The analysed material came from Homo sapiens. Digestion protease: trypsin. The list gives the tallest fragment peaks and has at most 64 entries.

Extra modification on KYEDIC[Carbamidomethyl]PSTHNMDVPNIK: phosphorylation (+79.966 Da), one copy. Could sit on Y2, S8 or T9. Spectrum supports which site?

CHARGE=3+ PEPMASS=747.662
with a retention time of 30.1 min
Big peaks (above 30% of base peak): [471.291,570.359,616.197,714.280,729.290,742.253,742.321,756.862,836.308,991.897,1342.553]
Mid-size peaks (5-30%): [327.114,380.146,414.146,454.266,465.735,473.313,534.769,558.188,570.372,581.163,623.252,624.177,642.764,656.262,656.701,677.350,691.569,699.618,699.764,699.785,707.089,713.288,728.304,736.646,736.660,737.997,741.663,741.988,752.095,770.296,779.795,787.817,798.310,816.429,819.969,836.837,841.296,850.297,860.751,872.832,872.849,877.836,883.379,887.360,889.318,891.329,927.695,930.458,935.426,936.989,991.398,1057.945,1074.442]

The modification lies on Y2, hence KY[Phospho]EDIC[Carbamidomethyl]PSTHNMDVPNIK. Checked against b4 at 616.197, b5 at 729.290 and y13^2 at 756.862: Y2 fits, no fit for S8. The ion evidence from b4 at 616.197, b5 at 729.290 and y13^2 at 756.862 matches a modified Y2 and not a modification on T9.

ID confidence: confident, 99%
Explained peaks: 454.266: y4-17; 465.735: y8^2; 471.291: y4; 570.359: y5; 616.197: b4; 656.262: b10^2; 713.288: b11^2; 729.290: b5; 741.663: precursor-18^3; 741.988: precursor-17^3; 756.862: y13^2; 770.296: b12-17^2; 816.429: y7; 836.308: b13^2; 889.318: b6; 930.458: y8; 935.426: y16^2; 991.398: b16^2